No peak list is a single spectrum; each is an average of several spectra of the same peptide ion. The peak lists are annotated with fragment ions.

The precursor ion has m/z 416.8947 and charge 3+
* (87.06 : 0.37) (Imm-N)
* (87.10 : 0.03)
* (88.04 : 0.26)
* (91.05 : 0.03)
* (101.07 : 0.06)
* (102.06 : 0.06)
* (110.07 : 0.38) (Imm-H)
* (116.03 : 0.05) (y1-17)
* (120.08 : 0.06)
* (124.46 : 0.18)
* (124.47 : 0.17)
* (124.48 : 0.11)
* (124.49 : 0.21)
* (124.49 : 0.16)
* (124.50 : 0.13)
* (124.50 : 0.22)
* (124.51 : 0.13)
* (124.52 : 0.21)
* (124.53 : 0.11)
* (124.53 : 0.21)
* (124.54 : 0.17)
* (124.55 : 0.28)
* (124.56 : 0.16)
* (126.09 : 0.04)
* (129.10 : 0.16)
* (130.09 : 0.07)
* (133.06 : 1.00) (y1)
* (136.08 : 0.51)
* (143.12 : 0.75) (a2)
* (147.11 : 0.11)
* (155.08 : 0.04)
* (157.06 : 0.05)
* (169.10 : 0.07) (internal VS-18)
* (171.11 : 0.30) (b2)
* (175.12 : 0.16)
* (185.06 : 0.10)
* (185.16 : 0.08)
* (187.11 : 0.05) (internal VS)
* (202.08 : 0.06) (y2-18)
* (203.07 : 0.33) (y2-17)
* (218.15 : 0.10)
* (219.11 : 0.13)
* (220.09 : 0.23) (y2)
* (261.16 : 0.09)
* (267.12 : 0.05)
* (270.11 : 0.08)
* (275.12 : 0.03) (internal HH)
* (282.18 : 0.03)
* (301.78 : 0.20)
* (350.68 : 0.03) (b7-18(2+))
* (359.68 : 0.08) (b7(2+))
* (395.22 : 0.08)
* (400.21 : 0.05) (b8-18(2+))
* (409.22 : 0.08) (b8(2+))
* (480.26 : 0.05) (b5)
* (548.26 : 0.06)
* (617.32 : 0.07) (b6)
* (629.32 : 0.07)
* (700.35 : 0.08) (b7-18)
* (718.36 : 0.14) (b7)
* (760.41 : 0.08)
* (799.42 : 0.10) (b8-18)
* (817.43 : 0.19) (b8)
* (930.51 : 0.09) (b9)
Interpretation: AVTAHHTVLVSN (99%)
Modified residues: none
Share of listed intensity explained: 46%
Species: Escherichia coli
Residues whose order the peaks leave open: A1-V2, T3-H5

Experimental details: Sample source (organism): Escherichia coli. Fragmentation mode: HCD.